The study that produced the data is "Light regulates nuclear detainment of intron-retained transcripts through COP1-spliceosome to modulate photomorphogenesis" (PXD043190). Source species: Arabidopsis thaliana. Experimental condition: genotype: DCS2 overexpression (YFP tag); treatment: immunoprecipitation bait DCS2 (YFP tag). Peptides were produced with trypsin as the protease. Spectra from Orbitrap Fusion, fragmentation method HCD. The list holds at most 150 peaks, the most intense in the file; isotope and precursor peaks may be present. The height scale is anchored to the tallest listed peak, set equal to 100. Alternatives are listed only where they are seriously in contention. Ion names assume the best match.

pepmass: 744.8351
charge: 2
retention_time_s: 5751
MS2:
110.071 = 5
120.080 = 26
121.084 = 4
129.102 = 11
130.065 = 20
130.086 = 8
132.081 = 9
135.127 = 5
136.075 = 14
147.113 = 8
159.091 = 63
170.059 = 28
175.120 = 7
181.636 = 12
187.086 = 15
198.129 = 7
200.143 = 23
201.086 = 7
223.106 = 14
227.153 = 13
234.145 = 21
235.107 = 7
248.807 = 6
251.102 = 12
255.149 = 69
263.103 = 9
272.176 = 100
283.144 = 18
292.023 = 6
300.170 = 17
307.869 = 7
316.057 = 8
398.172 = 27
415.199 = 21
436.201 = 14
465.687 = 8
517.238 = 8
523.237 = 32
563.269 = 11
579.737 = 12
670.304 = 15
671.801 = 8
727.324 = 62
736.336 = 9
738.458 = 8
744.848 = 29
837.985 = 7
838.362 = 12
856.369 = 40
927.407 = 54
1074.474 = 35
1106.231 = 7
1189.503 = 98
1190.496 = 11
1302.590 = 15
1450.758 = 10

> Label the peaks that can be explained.
y1 147.11 | y2 234.15 | y4 436.20 | y5 523.24 | y6 670.30 | y7 727.32 | y8 856.37 | y9 927.41 | y10 1074.47 | y11 1189.50 | y12 1302.59 | b2 300.17 | b3 415.20 | y1-H2O 129.10 | y1-NH3 130.09 | y8-H2O 838.36 | a2 272.18 | int AE 201.09 | int FS 235.11 | int DF 263.10 | immonium F 120.08 | immonium W 159.09 | immonium F+i 121.08 | y11+i 1190.50

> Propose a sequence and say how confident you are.
WLDFAEGFSSDSK 0.99

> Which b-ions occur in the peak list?
b2 and b3.